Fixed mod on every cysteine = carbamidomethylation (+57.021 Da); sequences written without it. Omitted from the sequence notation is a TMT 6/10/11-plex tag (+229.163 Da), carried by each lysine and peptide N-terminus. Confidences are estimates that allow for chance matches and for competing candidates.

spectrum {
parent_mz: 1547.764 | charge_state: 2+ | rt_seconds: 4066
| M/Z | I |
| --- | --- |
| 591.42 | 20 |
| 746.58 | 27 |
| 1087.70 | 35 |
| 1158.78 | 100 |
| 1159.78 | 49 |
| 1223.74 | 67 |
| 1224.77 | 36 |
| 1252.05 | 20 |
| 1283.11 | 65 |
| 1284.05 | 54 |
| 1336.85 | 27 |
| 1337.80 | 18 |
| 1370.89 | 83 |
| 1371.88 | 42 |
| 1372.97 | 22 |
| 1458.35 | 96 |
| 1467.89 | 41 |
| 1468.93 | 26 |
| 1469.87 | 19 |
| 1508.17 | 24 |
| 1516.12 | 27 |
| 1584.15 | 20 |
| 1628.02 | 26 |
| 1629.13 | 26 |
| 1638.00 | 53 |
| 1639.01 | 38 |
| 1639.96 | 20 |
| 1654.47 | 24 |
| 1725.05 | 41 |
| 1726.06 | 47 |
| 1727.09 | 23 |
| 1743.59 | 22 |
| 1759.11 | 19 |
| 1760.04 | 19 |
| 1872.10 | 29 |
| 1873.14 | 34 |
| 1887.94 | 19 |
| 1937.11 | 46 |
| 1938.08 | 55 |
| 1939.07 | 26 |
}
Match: MVMPSWFDLMGLSPDAPEDEAGIK, probability 0.90
Mods: only the fixed ones; Calculated monoisotopic mass: 3093.5267 Da; Explained intensity: 68%; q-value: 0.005; Source protein: Acyl-protein thioesterase 2 (Lypla2, Q9WTL7); Position in protein: 70-93; Neutral mass: 3093.513 Da; Residues the ladder does not order: M1-M3, P4-D8, G11-L12, P14-D15, P17-D19, E20-K24
Matched peaks:
591.42 b(3)
746.58 y(5)
1087.70 y(8)
1158.78 y(9)
1159.78 y(9) iso1
1223.74 b(8)
1224.77 b(8) iso1
1336.85 b(9)
1337.80 b(9) iso1
1370.89 y(11)
1371.88 y(11) iso1
1467.89 b(10)
1468.93 b(10) iso1
1628.02 y(14)
1629.13 y(14) iso1
1638.00 b(12)
1639.01 b(12) iso1
1725.05 b(13)
1726.06 b(13) iso1
1759.11 y(15)
1760.04 y(15) iso1
1872.10 y(16)
1873.14 y(16) iso1
1937.11 b(15)
1938.08 b(15) iso1

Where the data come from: Sample organism: Mus musculus. Experimental condition: material: cerebral cortex; time: adult; extract: N-glycopeptides (HILIC and multi-lectin enrichment, PNGase F deglycosylated); fraction: 13. Proteins were subjected to digestion with trypsin. Instrument used: Orbitrap Fusion Lumos. Fragmentation used: CID. MS2 resolution: low (0.5 m/z tolerance).